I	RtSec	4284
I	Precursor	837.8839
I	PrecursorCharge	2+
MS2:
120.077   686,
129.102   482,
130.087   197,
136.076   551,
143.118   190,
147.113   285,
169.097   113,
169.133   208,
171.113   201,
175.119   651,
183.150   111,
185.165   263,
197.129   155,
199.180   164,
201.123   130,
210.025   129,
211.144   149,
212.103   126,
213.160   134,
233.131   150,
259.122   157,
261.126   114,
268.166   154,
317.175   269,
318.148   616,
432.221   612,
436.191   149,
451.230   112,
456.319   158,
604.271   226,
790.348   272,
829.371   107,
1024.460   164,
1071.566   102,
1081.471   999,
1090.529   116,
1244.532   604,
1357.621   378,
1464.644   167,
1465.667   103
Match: GLM(ox)LYGSFWGDGAER 99%
Modified residues: oxidation on M3
Calculated mass: 1673.7508 Da
Mass error: +1.5 ppm
Intensity explained: 53%
Bonds covered: 8 of 14
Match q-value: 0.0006
Protein match: Nitric-oxide reductase (MELA_02434, A0A564ZL33)
Residues: 88-102
Observed mass: 1673.753 Da
Residues the ladder does not order: G1-L2, G6-F8, G10-D11, G12-E14
Peak identities:
y1 175.12
y4 432.22
y6 604.27
y7 790.35
y10 1081.47
y11 1244.53
y12 1357.62
b2 171.11
b3 318.15
a2 143.12
parent-17^2+ 829.37
int(LM(ox)-28) 233.13
int(LM(ox)) 261.13
imm. Y 136.08

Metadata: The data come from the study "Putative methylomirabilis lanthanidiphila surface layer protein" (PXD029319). The sample under study is from Candidatus Methylomirabilis lanthanidiphila. Conditions of this sample: material: enriched S-layer patches from bioreactor enrichment culture; medium: nitrite mineral medium with methane; extract: S-layer enrichment (SDS boiling, ultracentrifugation). Protease for the digest: trypsin. Tandem mass spectra were obtained on Q Exactive.